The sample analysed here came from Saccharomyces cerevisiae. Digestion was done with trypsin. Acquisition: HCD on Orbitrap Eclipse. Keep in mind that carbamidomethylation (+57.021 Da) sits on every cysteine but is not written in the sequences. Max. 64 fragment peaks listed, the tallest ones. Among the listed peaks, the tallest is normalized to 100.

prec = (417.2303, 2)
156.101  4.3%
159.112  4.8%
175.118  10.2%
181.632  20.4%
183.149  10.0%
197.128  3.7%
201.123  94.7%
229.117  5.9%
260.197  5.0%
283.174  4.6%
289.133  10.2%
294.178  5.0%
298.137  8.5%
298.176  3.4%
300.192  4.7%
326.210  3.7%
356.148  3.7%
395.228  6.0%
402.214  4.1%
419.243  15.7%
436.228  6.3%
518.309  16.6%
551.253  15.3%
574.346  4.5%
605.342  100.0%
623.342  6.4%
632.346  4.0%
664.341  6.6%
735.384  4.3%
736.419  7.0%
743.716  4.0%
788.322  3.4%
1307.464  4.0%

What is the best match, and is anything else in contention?
DISVIMR (0.95)

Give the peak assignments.
  175.118 y1
  201.123 a2
  229.117 b2
  289.133 y2-NH3
  298.137 b3-H2O
  300.192 internal ISV
  402.214 y3-NH3
  419.243 y3
  518.309 y4
  605.342 y5

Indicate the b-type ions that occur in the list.
b2.

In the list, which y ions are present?
y1, y3, y4 and y5.

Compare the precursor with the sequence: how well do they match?
Taking 417.2311 as the calculated m/z, the error equals -1.9 ppm.